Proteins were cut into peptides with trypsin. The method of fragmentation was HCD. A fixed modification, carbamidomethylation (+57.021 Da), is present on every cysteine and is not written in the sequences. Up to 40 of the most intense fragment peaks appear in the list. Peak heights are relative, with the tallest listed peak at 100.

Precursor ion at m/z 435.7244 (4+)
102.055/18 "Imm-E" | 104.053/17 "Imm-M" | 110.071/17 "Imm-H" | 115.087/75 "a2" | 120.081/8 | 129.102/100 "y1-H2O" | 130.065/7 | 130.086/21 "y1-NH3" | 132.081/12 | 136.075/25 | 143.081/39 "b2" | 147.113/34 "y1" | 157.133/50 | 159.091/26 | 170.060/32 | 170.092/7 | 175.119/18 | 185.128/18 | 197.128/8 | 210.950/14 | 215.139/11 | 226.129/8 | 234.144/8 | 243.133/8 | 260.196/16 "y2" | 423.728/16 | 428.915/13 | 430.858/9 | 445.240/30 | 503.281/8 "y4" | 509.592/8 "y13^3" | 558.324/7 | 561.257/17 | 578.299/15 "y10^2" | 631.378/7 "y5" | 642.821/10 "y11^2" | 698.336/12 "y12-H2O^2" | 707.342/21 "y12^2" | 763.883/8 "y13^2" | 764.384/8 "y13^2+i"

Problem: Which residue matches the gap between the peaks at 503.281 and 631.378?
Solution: The match is lysine (K): gap 128.097, residue mass 128.095.

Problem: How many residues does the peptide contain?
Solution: Residues: 16.

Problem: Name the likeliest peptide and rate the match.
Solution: AAALEEHNAAMKDQLK
Match confidence: 99%

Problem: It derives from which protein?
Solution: Hamartin (TSC1, Q92574), residues 726 to 741.

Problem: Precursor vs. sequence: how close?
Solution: Computed m/z 435.7241, giving +0.7 ppm error.